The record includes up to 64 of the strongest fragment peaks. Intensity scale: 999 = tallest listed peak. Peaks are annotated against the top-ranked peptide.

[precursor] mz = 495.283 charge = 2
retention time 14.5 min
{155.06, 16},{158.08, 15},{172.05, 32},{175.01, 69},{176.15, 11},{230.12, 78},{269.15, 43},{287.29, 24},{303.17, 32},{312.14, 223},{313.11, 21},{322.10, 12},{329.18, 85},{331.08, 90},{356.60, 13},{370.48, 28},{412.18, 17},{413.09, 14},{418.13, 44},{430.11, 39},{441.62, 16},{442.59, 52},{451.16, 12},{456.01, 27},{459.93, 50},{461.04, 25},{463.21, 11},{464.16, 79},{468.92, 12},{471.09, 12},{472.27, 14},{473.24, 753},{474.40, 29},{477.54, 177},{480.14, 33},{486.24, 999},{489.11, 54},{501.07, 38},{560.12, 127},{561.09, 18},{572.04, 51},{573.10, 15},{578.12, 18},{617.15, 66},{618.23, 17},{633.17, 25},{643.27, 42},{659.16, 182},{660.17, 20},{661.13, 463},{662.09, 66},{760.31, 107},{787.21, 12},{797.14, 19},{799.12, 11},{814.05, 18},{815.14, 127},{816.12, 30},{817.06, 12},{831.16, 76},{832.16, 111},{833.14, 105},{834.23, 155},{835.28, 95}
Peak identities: 486.24: p-H2O++ | 661.13: b5 | 312.14: y3-NH3 | 659.16: y7 | 560.12: b4 | 815.14: b7 | 331.08: b1 | 329.18: y3 | 175.01: y1 | 662.09: b5 13C | 489.11: b3 | 572.04: y6 | 418.13: b2 | 643.27: b5-H2O | 430.11: y4 | 501.07: y5 | 303.17: a1 | 816.12: b7 13C | 633.17: a5 | 660.17: y7 13C | 561.09: b4 13C | 573.10: y6 13C
ID: [TMT6plex]-TSAATPGR
P(correct): 0.99
Alternative assignments: n/a
Molecular formula: C38[13C]4H73N12[15N]O14
Intensity explained: 54%
Backbone bonds with an ion: 6 of 7
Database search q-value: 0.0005
Protein: Alpha/beta hydrolase domain-containing protein 17A (Abhd17a, Q99JW1)
Residues: 58-65
Organism: Mus musculus
Observed mass: 988.551 Da

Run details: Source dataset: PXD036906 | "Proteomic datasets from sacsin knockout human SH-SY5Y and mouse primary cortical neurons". The analysed material came from Mus musculus. Digestion was done with trypsin. Tandem mass spectra were obtained by CID. Fragment tolerance: 0.5 m/z.